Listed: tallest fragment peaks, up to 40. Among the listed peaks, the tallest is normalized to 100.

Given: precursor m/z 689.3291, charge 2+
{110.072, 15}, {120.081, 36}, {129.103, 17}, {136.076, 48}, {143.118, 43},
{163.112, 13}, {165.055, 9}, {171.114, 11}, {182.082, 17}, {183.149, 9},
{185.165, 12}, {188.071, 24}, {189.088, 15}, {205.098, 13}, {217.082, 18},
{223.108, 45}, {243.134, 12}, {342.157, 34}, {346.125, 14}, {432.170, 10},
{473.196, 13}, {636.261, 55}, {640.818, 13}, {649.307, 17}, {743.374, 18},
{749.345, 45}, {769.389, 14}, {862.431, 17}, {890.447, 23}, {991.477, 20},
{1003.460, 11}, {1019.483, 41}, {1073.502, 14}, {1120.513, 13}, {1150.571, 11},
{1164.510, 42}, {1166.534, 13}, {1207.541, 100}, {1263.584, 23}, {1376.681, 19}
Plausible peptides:
1) AVSEELIYMHW (0.99)
PTMs: none; Chemical formula: C64H92N14O18S; Calculated mass: 1376.6435 Da; Share of listed intensity explained: 53%; Backbone bonds with an ion: 9 of 10; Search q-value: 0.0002; Order not shown by the fragments: A1-V2
Annotated peaks:
{110.072, 15} = immonium H, {120.081, 36} = unknown, {129.103, 17} = unknown, {136.076, 48} = immonium Y, {143.118, 43} = a2,
{163.112, 13} = unknown, {165.055, 9} = unknown, {171.114, 11} = b2, {182.082, 17} = unknown, {183.149, 9} = unknown,
{185.165, 12} = unknown, {188.071, 24} = unknown, {189.088, 15} = int(SE-CO), {205.098, 13} = y1, {217.082, 18} = int(SE),
{223.108, 45} = unknown, {243.134, 12} = int(EL), {342.157, 34} = y2, {346.125, 14} = int(SEE), {432.170, 10} = int(YMH),
{473.196, 13} = y3, {636.261, 55} = y4, {640.818, 13} = unknown, {649.307, 17} = unknown, {743.374, 18} = unknown,
{749.345, 45} = y5, {769.389, 14} = unknown, {862.431, 17} = y6, {890.447, 23} = unknown, {991.477, 20} = y7,
{1003.460, 11} = unknown, {1019.483, 41} = unknown, {1073.502, 14} = unknown, {1120.513, 13} = y8, {1150.571, 11} = unknown,
{1164.510, 42} = unknown, {1166.534, 13} = unknown, {1207.541, 100} = y9, {1263.584, 23} = unknown, {1376.681, 19} = unknown

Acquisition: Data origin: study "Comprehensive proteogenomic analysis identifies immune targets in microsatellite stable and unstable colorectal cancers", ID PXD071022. The biological material was derived from Homo sapiens. Sample conditions: material: primary tumor tissue (colon); clinical group: colorectal adenocarcinoma; extract: HLA class I peptides (W6/32 immunoprecipitation). Protease digestion: not performed. MS used: Orbitrap Ascend.